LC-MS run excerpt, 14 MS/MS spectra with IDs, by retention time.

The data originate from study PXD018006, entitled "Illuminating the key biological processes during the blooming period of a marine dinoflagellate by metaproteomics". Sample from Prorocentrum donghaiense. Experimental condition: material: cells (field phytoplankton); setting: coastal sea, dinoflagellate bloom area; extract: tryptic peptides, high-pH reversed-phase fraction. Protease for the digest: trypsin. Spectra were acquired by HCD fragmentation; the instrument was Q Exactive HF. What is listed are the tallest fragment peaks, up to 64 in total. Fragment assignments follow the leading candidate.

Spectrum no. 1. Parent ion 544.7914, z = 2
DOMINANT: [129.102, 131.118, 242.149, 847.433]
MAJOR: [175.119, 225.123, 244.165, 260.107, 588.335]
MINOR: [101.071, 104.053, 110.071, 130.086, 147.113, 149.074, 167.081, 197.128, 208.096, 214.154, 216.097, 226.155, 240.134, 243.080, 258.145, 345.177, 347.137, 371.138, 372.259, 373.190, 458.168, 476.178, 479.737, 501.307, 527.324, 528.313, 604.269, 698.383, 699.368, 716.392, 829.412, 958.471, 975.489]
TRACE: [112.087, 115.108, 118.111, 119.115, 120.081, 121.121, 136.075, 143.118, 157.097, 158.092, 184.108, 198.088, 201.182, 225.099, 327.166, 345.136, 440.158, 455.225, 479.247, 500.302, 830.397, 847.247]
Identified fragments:
y1 147.113
y2 244.165
y3 372.259
y4 501.307
y5 588.335
y6 716.392
y7 847.433
y8 975.489
b2 242.149
b3 373.190
y1-H2O 129.102
y1-NH3 130.086
y2-H2O 226.155
y6-H2O 698.383
y6-NH3 699.368
y8-NH3 958.471
y8-H2O^2 479.247
y8-NH3^2 479.737
b2-NH3 225.123
a2 214.154
int QS-H2O 198.088
int QS 216.097
int EK-H2O 240.134
int EK 258.145
int QM 260.107
int SEK-H2O 327.166
int SEK 345.177
int MQS 347.137
int MQSE 476.178
imm. Q 101.071
imm. M 104.053
Matches:
1) LQMQSEKPK - 0.99
Precursor mass error: -1.2 ppm

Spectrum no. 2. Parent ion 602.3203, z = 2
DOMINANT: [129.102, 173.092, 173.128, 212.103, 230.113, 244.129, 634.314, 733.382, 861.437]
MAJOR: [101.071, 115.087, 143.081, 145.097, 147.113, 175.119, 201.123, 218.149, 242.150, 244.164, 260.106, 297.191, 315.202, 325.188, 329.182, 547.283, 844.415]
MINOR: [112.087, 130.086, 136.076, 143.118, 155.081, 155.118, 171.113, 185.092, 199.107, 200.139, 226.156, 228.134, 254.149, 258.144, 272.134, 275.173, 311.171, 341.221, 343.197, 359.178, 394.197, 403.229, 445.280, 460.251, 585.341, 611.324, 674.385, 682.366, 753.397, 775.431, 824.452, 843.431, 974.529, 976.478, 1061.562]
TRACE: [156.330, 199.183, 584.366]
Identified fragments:
y1 147.113
y2 218.149
y4 403.229
y5 460.251
y6 547.283
y7 634.314
y8 733.382
y9 861.437
y10 974.529
y11 1061.562
b2 143.081
b3 230.113
b4 343.197
y1-H2O 129.102
y1-NH3 130.086
y2-H2O 200.139
y2-NH3 201.123
y3-NH3 329.182
y9-H2O 843.431
y9-NH3 844.415
b3-H2O 212.103
b4-H2O 325.188
a2 115.087
a4 315.202
int QV 228.134
int IQ 242.150
int IQV 341.221
imm. Q 101.071
Matches:
1) AASIQVSSGGQAK - 0.99
Precursor mass error: +0.4 ppm

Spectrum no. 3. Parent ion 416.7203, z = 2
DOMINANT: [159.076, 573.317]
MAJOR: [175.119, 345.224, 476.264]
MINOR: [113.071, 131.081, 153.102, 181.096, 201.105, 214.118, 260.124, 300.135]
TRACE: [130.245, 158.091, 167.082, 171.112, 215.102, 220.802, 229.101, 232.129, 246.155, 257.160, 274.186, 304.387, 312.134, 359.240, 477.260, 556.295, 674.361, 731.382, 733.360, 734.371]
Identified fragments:
y1 175.119
y2 274.186
y3 345.224
y4 476.264
y5 573.317
y6 674.361
y7 731.382
b2 159.076
b3 260.124
y1-NH3 158.091
y2-NH3 257.160
y5-NH3 556.295
a2 131.081
a3 232.129
int AV 171.112
int PM-CO 201.105
int PM 229.101
int PMA 300.135
Matches:
1) TGTPMAVR - 0.99
Precursor mass error: -1.5 ppm

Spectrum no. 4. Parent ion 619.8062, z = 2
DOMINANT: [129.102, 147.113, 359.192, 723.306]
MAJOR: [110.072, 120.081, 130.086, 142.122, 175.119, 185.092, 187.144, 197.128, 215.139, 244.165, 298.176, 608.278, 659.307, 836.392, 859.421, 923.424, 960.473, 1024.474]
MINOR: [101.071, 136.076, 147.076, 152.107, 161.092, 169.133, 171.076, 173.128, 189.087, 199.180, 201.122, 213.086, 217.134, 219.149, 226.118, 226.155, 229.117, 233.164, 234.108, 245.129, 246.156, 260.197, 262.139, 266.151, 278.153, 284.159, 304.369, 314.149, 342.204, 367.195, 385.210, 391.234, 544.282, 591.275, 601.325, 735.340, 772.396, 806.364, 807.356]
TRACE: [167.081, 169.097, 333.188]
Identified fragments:
y1 175.119
y2 246.156
y3 333.188
y5 608.278
y6 723.306
y7 836.392
y8 923.424
y9 1024.474
b2 215.139
y5-CH4SO 544.282
y6-CH4SO 659.307
y7-CH4SO 772.396
y8-CH4SO 859.421
y9-CH4SO 960.473
b2-H2O 197.128
b3-H2O 298.176
b4-H2O 385.210
a2 187.144
imm. Q 101.071
Matches:
1) LTTSIDQM[Oxidation]SAR - 0.99
Precursor mass error: +0.5 ppm

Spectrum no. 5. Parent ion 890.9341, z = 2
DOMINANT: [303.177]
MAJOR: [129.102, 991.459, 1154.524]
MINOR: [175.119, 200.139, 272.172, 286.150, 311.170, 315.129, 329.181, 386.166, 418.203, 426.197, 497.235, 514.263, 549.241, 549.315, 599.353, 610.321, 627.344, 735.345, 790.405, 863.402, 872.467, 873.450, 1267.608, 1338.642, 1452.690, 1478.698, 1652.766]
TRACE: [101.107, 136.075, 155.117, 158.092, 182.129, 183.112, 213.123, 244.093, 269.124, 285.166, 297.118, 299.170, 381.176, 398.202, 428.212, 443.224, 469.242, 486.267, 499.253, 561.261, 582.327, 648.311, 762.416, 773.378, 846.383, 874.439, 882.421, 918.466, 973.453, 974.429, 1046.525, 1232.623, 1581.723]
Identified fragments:
y1 175.119
y2 303.177
y3 418.203
y4 549.241
y5 648.311
y6 735.345
y7 863.402
y8 991.459
y9 1154.524
y10 1267.608
y11 1338.642
y12 1452.690
y13 1581.723
y14 1652.766
b2 200.139
b3 329.181
b4 443.224
b5 514.263
b6 627.344
b7 790.405
b8 918.466
b9 1046.525
b11 1232.623
b13 1478.698
y1-NH3 158.092
y2-H2O 285.166
y2-NH3 286.150
y7-NH3 846.383
y8-H2O 973.453
y8-NH3 974.429
b2-H2O 182.129
b2-NH3 183.112
b3-H2O 311.170
b4-NH3 426.197
b5-NH3 497.235
b6-NH3 610.321
b7-NH3 773.378
a1 101.107
a5 486.267
a6 599.353
a7 762.416
parent-NH3^2 882.421
int EN 244.093
int AEN-H2O 297.118
int NAL 299.170
int AEN 315.129
int AENA 386.166
int ENAL 428.212
imm. Y 136.075
Matches:
1) KAENALYQQSVMDQR - 0.99
Precursor mass error: -2.1 ppm

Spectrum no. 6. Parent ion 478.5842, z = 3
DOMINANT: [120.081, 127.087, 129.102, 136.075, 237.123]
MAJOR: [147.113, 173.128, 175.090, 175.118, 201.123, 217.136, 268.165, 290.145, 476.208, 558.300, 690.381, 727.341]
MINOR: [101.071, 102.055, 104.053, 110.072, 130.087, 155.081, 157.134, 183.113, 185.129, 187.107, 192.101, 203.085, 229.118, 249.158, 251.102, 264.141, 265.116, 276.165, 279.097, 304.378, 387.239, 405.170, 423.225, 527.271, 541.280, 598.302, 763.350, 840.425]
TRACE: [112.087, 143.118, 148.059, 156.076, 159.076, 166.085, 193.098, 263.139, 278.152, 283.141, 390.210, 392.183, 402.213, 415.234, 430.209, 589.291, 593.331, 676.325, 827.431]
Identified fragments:
y1 175.118
y2 290.145
y3 405.170
y4 476.208
y5 589.291
y6 676.325
y7 763.350
b5 558.300
b8^2 423.225
y8-NH3^2 430.209
b5-NH3 541.280
b8-H2O 827.431
int PAN 283.141
imm. R-NH3 112.087
imm. F 120.081
Matches:
1) KPANFISSIADDR - 0.99
Precursor mass error: -0.2 ppm

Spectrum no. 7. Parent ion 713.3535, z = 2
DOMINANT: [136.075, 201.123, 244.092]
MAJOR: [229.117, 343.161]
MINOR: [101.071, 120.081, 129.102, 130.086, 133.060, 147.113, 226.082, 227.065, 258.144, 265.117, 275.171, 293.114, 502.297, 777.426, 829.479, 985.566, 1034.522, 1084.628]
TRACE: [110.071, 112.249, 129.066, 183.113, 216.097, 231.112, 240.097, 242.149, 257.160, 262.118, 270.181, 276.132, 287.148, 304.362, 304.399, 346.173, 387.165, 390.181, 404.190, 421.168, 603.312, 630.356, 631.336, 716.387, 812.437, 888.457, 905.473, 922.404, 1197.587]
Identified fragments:
y1 147.113
y2 275.171
y4 502.297
y5 630.356
y6 777.426
y7 905.473
y8 1034.522
y9 1197.587
b2 229.117
y1-H2O 129.102
y1-NH3 130.086
y2-H2O 257.160
y2-NH3 258.144
y7-NH3 888.457
a2 201.123
int LQ 242.149
int YE-CO 265.117
int QF 276.132
int YE 293.114
int QFQ 404.190
int YEQ 421.168
imm. Q 101.071
imm. F 120.081
imm. Y 136.075
Matches:
1) DLYEQFQNLQK - 0.99
Precursor mass error: -0.8 ppm

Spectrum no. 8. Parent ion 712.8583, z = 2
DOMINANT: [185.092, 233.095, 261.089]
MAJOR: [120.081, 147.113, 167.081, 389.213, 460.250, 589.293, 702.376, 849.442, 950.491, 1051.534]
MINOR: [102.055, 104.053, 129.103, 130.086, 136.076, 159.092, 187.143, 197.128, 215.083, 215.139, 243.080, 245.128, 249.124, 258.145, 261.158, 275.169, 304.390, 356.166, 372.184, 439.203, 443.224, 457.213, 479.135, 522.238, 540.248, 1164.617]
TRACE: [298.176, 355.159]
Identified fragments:
y1 147.113
y2 275.169
y3 389.213
y4 460.250
y5 589.293
y6 702.376
y7 849.442
y8 950.491
y9 1051.534
y10 1164.617
b2 261.089
y1-H2O 129.103
y1-NH3 130.086
y2-NH3 258.145
y3-NH3 372.184
y4-NH3 443.224
b2-H2O 243.080
b3-H2O 356.166
b4-H2O 457.213
a1 102.055
a2 233.095
int IT-CO 187.143
int IT-H2O 197.128
int IT 215.139
int TF 249.124
int FL 261.158
imm. M 104.053
imm. F 120.081
Matches:
1) EMITTFLEANQK - 0.99
Precursor mass error: +0.2 ppm

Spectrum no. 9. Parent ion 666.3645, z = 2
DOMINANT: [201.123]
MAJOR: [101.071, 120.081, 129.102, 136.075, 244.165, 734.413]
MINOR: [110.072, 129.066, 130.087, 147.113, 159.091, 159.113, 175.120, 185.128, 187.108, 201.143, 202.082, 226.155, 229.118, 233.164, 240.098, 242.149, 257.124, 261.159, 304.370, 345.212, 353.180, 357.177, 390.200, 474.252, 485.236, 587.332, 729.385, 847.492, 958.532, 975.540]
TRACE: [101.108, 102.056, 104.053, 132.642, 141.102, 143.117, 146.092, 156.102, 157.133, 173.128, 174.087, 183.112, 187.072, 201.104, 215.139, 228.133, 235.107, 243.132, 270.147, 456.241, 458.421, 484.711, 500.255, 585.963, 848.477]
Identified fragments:
y1 147.113
y2 244.165
y3 345.212
y4 474.252
y5 587.332
y6 734.413
y7 847.492
y8 975.540
b2 229.118
b3 357.177
b4 485.236
y1-H2O 129.102
y1-NH3 130.087
y2-H2O 226.155
y4-H2O 456.241
y8-NH3 958.532
a2 201.123
int IE-CO 215.139
int IF-CO 233.164
int IQ 242.149
int IE 243.132
int QQ 257.124
int IF 261.159
int FIE 390.200
imm. Q 101.071
imm. K 101.108
imm. E 102.056
imm. F 120.081
Matches:
1) DIQQIFIETPK - 0.99
Precursor mass error: +0.9 ppm

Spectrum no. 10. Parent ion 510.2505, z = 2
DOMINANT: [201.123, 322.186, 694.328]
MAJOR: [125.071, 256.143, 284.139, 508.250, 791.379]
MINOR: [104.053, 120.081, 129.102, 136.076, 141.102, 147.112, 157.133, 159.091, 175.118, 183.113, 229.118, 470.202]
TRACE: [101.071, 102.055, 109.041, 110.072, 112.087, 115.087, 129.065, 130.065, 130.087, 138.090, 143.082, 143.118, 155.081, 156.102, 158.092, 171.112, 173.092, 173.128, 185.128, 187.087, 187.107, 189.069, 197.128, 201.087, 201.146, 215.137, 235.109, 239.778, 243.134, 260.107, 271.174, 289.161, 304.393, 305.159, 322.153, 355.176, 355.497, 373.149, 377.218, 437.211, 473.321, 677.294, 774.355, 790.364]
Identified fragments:
y1 175.118
y2 322.186
y3 437.211
y4 508.250
y5 694.328
y6 791.379
b2 229.118
y1-NH3 158.092
y2-NH3 305.159
y5-NH3 677.294
y6-NH3 774.355
a2 201.123
int PW-CO 256.143
int PW 284.139
int PWA 355.176
int WAD 373.149
int PWAD 470.202
imm. R-NH3 112.087
imm. F 120.081
imm. W 159.091
Matches:
1) DLPWADFR - 0.99
Precursor mass error: -0.8 ppm

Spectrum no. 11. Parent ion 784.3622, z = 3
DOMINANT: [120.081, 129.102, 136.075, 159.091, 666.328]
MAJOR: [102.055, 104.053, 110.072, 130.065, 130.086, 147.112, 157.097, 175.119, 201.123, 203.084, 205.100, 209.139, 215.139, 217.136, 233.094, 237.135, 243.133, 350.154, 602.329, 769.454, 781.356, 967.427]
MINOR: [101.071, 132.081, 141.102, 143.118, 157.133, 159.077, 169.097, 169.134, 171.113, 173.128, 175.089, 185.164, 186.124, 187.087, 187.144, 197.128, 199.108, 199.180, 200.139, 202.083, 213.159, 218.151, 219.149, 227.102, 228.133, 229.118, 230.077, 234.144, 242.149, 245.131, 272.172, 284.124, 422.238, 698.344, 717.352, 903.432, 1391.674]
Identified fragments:
y1 147.112
y2 218.151
y4 422.238
y6 666.328
y7 781.356
y8 967.427
b2 233.094
y1-H2O 129.102
y1-NH3 130.086
y2-H2O 200.139
y2-NH3 201.123
y6-CH4SO 602.329
y7-CH4SO 717.352
y8-CH4SO 903.432
a2 205.100
int VGA 228.133
int GPE 284.124
imm. E 102.055
imm. M 104.053
imm. F 120.081
imm. W 159.091
Matches:
1) TMVGAGPEINDGEIWDPM[Oxidation]GFAK - 0.90
Precursor mass error: +1.6 ppm

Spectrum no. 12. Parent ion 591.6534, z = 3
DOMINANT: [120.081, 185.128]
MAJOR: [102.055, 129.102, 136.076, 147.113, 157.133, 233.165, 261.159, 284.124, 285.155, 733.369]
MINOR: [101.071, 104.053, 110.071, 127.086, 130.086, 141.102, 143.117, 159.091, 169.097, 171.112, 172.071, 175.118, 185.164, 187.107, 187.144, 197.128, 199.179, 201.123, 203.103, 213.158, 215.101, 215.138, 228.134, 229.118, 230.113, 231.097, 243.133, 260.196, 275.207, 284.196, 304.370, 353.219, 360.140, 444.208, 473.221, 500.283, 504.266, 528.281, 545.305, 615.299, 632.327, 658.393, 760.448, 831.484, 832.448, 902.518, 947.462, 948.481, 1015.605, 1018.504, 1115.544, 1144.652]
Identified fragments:
y1 147.113
y2 260.196
y4 504.266
y5 632.327
y6 733.369
y7 832.448
y8 947.462
y9 1018.504
y10 1115.544
b2 261.159
b5 545.305
b6 658.393
y1-H2O 129.102
y1-NH3 130.086
y5-NH3 615.299
b5-NH3 528.281
a2 233.165
int PAD 284.124
int IGN 285.155
int DVTQ 444.208
imm. Q 101.071
imm. E 102.055
imm. F 120.081
Matches:
1) LFIGNLPADVTQDELK - 0.99
Precursor mass error: +1.6 ppm

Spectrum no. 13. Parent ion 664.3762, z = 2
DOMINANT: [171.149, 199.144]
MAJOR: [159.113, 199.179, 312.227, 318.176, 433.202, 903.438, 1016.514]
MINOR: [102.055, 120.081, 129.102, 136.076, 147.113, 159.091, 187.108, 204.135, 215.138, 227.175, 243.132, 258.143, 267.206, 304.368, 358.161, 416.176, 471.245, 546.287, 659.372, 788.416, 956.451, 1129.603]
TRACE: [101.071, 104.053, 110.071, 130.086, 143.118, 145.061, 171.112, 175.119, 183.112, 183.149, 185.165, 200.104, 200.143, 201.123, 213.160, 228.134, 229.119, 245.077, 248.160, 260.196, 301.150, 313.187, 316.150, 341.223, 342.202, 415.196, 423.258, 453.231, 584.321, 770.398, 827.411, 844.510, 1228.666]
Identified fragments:
y1 147.113
y2 204.135
y3 318.176
y4 433.202
y5 546.287
y6 659.372
y7 788.416
y8 903.438
y9 1016.514
y10 1129.603
y11 1228.666
b2 199.144
b3 312.227
y1-H2O 129.102
y1-NH3 130.086
y2-NH3 187.108
y3-NH3 301.150
y4-H2O 415.196
y4-NH3 416.176
y7-H2O 770.398
a2 171.149
int VL-CO 185.165
int LL-CO 199.179
int LD-CO 201.123
int VL 213.160
int EL-CO 215.138
int LL 227.175
int LD 229.119
int EL 243.132
int DE 245.077
int LLD 342.202
int LDE 358.161
int LLDE 471.245
imm. E 102.055
Matches:
1) VVLLDELLDNGK - 0.99
Precursor mass error: -1.2 ppm

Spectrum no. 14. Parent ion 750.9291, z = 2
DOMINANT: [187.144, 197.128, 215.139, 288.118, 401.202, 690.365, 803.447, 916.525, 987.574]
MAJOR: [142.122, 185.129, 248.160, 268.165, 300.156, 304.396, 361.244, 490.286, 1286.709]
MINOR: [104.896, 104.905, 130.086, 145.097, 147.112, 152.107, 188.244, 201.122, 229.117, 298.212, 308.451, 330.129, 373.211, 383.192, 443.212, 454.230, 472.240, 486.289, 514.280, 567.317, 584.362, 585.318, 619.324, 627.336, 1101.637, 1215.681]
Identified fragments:
y1 147.112
y2 248.160
y3 361.244
y4 490.286
y5 619.324
y6 690.365
y7 803.447
y8 916.525
y9 987.574
y11 1215.681
y12 1286.709
b2 215.139
b4 401.202
b5 514.280
b6 585.318
y1-NH3 130.086
b2-H2O 197.128
b3-H2O 268.165
b4-H2O 383.192
b6-H2O 567.317
a2 187.144
a5 486.289
int IA 185.129
int DI-CO 201.122
int DI 229.117
int TAD 288.118
int IAL 298.212
int ADI 300.156
int AEE 330.129
int LAEE 443.212
Matches:
1) LTADIALLAEEITK - 0.99
Precursor mass error: -0.7 ppm